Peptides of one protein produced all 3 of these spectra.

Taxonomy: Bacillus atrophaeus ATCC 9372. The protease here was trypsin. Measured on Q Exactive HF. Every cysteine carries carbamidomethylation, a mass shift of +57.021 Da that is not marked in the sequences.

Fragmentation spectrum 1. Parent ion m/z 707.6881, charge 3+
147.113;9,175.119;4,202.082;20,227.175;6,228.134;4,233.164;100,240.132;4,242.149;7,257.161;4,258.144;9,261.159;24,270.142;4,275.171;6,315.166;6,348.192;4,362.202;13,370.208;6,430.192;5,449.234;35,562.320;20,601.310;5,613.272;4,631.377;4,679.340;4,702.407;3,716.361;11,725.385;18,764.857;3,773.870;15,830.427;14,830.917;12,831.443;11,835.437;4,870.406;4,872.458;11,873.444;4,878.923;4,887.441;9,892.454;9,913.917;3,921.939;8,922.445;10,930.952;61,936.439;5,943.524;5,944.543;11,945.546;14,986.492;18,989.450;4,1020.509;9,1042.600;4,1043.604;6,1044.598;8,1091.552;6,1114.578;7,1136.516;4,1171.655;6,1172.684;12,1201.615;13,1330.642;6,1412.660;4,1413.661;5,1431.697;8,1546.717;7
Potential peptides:
  FLSNLDTESKNFYISSQK	99%
Peaks accounted for: 147.113: y(1)+ | 202.082: int SN | 228.134: int NL | 233.164: a(2)+ | 257.161: y(2)-H2O+ | 258.144: y(2)-NH3+ | 261.159: b(2)+ | 275.171: y(2)+ | 315.166: int LSN | 348.192: b(3)+ | 362.202: y(3)+ | 430.192: int SNLD | 449.234: y(4)+ | 562.320: y(5)+ | 601.310: y(10)++ | 716.361: y(12)++ | 725.385: y(6)+ | 764.857: y(13)-H2O++ | 773.870: y(13)++ | 830.427: y(14)++ | 872.458: y(7)+ | 878.923: y(15)-NH3++ | 887.441: y(15)++ | 921.939: y(16)-H2O++ | 922.445: y(16)-NH3++ | 930.952: y(16)++ | 986.492: y(8)+ | 989.450: b(9)-H2O+ | 1114.578: y(9)+ | 1201.615: y(10)+ | 1330.642: y(11)+ | 1431.697: y(12)+ | 1546.717: y(13)+

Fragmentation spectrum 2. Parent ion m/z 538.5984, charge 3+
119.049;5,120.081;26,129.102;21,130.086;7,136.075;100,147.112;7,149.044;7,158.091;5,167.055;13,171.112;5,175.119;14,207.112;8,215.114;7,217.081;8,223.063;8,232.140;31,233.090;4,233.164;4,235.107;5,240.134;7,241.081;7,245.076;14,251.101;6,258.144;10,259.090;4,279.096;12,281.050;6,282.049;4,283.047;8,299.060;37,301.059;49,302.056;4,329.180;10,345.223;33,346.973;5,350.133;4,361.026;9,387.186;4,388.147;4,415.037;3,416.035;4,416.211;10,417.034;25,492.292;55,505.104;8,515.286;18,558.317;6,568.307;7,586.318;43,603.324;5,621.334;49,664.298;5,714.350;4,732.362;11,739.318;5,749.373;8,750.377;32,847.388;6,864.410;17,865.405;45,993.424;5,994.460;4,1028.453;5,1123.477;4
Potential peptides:
  KESAVAYDEEFLGR	99%
Peaks accounted for: 120.081: Imm-F | 136.075: Imm-Y | 158.091: y(1)-NH3+ | 171.112: int AV | 175.119: y(1)+ | 207.112: int AY-CO | 215.114: y(2)-NH3+ | 217.081: int ES | 232.140: y(2)+ | 235.107: int AY | 240.134: b(2)-H2O+ | 241.081: int EE-H2O | 245.076: int DE | 251.101: int YD-CO | 258.144: b(2)+ | 259.090: int EE | 279.096: int YD | 329.180: int SAVA | 345.223: y(3)+ | 350.133: int AYD | 387.186: int ESAV | 416.211: b(4)+ | 492.292: y(4)+ | 515.286: b(5)+ | 568.307: b(6)-H2O+ | 586.318: b(6)+ | 603.324: y(5)-H2O+ | 621.334: y(5)+ | 732.362: b(7)-NH3+ | 749.373: b(7)+ | 750.377: y(6)+ | 847.388: b(8)-NH3+ | 864.410: b(8)+ | 865.405: y(7)+

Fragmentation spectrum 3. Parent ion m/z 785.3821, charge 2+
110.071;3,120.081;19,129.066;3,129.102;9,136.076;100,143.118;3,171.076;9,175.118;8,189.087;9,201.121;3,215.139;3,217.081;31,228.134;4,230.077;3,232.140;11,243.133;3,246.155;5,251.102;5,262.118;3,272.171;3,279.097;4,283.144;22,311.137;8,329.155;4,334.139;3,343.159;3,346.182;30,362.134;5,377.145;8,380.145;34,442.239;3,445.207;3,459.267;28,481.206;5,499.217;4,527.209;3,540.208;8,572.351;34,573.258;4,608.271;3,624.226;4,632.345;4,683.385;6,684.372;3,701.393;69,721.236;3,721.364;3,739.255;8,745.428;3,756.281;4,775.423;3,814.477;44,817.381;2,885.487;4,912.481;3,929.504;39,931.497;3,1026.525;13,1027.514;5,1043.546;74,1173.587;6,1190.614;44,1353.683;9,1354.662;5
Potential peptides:
  TDYFNDIELLNGR	99%
Peaks accounted for: 120.081: Imm-F | 136.076: Imm-Y | 175.118: y(1)+ | 189.087: a(2)+ | 215.139: int IE-CO | 217.081: b(2)+ | 228.134: int LN | 230.077: int ND | 232.140: y(2)+ | 243.133: int IE | 251.102: int DY-CO | 262.118: int FN | 279.097: int DY | 283.144: int YF-CO | 311.137: int YF | 329.155: y(3)-NH3+ | 343.159: int NDI | 346.182: y(3)+ | 362.134: b(3)-H2O+ | 377.145: int FND | 380.145: b(3)+ | 442.239: y(4)-NH3+ | 459.267: y(4)+ | 499.217: a(4)+ | 527.209: b(4)+ | 540.208: int DYFN | 572.351: y(5)+ | 624.226: b(5)-NH3+ | 683.385: y(6)-H2O+ | 684.372: y(6)-NH3+ | 701.393: y(6)+ | 739.255: b(6)-NH3+ | 756.281: b(6)+ | 814.477: y(7)+ | 912.481: y(8)-NH3+ | 929.504: y(8)+ | 1026.525: y(9)-NH3+ | 1043.546: y(9)+ | 1173.587: y(10)-NH3+ | 1190.614: y(10)+ | 1353.683: y(11)+

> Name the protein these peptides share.
Bacteriocin-associated integral membrane protein (BATR1942_20270, A0ABM5M486).

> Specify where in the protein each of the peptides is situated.
TDYFNDIELLNGR (97-109), FLSNLDTESKNFYISSQK (110-127), KESAVAYDEEFLGR (494-507).

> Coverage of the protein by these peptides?
6% of the sequence (45 out of 735 residues).